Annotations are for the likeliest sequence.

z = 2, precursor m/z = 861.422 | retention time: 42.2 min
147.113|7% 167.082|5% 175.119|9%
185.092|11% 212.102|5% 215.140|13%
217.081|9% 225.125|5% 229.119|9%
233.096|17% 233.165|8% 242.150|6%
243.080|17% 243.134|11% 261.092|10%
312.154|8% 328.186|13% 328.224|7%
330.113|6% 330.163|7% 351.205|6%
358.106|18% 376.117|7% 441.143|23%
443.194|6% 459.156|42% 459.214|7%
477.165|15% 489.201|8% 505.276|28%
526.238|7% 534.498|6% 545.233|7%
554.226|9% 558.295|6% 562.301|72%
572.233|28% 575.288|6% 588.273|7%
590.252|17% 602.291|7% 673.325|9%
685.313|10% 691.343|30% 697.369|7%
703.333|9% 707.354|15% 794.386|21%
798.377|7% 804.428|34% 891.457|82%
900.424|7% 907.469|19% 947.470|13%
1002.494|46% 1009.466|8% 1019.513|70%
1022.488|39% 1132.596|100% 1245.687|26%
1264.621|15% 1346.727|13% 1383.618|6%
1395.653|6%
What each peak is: 147.11: y1+ | 351.21: y3+ | 505.28: y5+ | 562.30: y6+ | 691.34: y7+ | 804.43: y8+ | 891.46: y9+ | 1019.51: y10+ | 1132.60: y11+ | 1245.69: y12+ | 1346.73: y13+ | 261.09: b2+ | 376.12: b3+ | 477.17: b4+ | 590.25: b5+ | 703.33: b6+ | 673.33: y7-H2O+ | 1002.49: y10-NH3+ | 558.30: y11-NH3++ | 243.08: b2-H2O+ | 358.11: b3-H2O+ | 459.16: b4-H2O+ | 572.23: b5-H2O+ | 685.31: b6-H2O+ | 900.42: b8-H2O+ | 233.10: a2+ | 212.10: int(GPG) | 215.14: int(TL) | 217.08: int(DT) | 225.13: int(IE-H2O) | 242.15: int(LQ) | 243.13: int(IE) | 328.22: int(TLL)
Assignment: EMDTLLQSIEGPGGFK, probability 99%
Modifications: none
Calculated mass: 1720.8342 Da
Intensity explained: 71%
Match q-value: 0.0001
Neutral mass: 1720.829 Da

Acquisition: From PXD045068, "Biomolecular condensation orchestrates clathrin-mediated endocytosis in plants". Material from Arabidopsis thaliana was analysed. Sample details: strain: PSB-D; material: cell suspension culture. Protein cleavage by trypsin. Analysis was carried out on Q Exactive.